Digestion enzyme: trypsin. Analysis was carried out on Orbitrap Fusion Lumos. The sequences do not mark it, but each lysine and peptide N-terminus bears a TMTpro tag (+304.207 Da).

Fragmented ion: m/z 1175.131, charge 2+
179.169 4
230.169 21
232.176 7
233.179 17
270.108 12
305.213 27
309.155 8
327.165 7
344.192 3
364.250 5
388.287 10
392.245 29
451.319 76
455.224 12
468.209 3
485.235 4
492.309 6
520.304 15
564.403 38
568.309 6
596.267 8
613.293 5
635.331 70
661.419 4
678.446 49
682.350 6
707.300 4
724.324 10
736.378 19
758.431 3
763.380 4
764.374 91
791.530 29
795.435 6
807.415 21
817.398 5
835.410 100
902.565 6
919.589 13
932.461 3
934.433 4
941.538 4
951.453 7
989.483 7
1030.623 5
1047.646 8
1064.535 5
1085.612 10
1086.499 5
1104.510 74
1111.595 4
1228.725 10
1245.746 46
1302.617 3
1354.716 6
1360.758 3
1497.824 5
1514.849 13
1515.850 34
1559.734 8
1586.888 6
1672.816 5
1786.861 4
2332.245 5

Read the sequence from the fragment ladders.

For the precursor at m/z 1175.131 in charge state 2+, the neutral mass is 2348.247 Da.

We read the y series from the C-terminus, starting from water plus a proton (19.018):
y1 451.319: +432.301 = K(+304.21)
y2 564.403: +113.084 = L/I
y3 678.446: +114.043 = N
y4 791.530: +113.084 = L/I
y5 919.589: +128.059 = Q
y6 1047.646: +128.057 = Q
y8 1245.746: +198.100 = possibly P + T
y(n) 1514.849: +269.103 = residues left unassigned
Final y -> MH+: 834.41 = residues left unassigned

b ladder (N-terminus first), start = proton (1.007):
b1 392.245: +391.238 = S with the terminal +304.21
b2 520.304: +128.059 = Q
b3 635.331: +115.027 = D
b4 764.374: +129.043 = E
b5 835.410: +71.036 = A
b6 932.461: +97.051 = P
b7 989.483: +57.022 = G
b8 1104.510: +115.027 = D
b10 1302.617: +198.107 = possibly P + T

So far the sequence reads SQDEAPGD<gap 198.107>QQLNLK, with masses in place of the unread parts. L = Leu or Ile.

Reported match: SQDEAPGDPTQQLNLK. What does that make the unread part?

PT accounts for the 198.107 gap (calc. 198.100).
Calculated mass 2348.247 Da; observed 2348.247 Da.

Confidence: very high, 99%
What each peak is: 451.319 y1; 564.403 y2; 678.446 y3; 791.530 y4; 919.589 y5; 1047.646 y6; 1245.746 y8; 1514.849 y11; 392.245 b1; 520.304 b2; 635.331 b3; 764.374 b4; 835.410 b5; 932.461 b6; 989.483 b7; 1104.510 b8; 1302.617 b10; 661.419 y3-NH3; 902.565 y5-NH3; 1030.623 y6-NH3; 1228.725 y8-NH3; 1497.824 y11-NH3; 817.398 b5-H2O; 1086.499 b8-H2O; 364.250 a1; 492.309 a2; 736.378 a4; 807.415 a5; 270.108 internal PGD; 309.155 internal PTQ-H2O; 327.165 internal PTQ; 455.224 internal PTQQ; 468.209 internal PGDPT; 568.309 internal PTQQL; 596.267 internal PGDPTQ; 682.350 internal PTQQLN; 305.213 intact tag